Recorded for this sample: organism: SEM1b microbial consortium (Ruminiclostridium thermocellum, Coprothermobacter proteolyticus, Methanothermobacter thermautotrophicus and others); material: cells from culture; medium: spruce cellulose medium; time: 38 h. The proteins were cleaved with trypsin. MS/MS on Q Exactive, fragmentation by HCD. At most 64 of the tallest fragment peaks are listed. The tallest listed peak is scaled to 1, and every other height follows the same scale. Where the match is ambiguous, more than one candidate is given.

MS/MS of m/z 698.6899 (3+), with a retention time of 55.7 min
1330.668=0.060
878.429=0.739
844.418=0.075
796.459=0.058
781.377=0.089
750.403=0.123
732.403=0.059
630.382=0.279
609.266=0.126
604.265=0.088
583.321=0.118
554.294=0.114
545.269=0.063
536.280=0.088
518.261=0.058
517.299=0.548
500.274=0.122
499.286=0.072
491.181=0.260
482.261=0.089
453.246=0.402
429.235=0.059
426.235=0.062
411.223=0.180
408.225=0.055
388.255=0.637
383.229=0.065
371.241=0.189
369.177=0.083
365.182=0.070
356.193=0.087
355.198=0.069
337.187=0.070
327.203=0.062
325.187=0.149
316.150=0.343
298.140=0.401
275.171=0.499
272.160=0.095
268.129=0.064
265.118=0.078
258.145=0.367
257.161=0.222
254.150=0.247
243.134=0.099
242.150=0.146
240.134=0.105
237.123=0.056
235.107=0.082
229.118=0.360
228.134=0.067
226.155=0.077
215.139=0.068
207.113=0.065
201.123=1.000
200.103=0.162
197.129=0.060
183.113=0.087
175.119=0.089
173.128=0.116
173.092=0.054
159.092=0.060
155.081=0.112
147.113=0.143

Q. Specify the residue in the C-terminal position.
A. Lysine, symbol K.

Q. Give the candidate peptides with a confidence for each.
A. DLSLAYTPGVAQPC(+47.98)IEIQK
Confidence: fairly high

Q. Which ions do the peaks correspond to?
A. 201.123 a2, 878.429 y7, 388.255 y3, 517.299 y4, 275.171 y2, 453.246 int(PGVAQ), 298.140 b3-H2O, 258.145 y2-NH3, 229.118 b2, 316.150 b3, 630.382 y5, 491.181 int(PC(+47.98)IE), 254.150 int(PGV), 257.161 y2-H2O, 411.223 b4-H2O, 200.103 int(AQ), 325.187 int(PGVA), 242.150 int(IQ), 147.113 y1, 500.274 b5, 155.081 int(PG), 243.134 int(IE), 272.160 int(SLA), 781.377 y6, 482.261 b5-H2O, 604.265 int(PC(+47.98)IEI), 356.193 int(GVAQ), 235.107 int(AY), 265.118 int(YT), 499.286 y4-H2O, 355.198 int(TPGV), 215.139 int(IE-CO), 228.134 int(GVA), 207.113 int(AY-CO), 1330.668 y12, 429.235 b4, 237.123 int(YT-CO)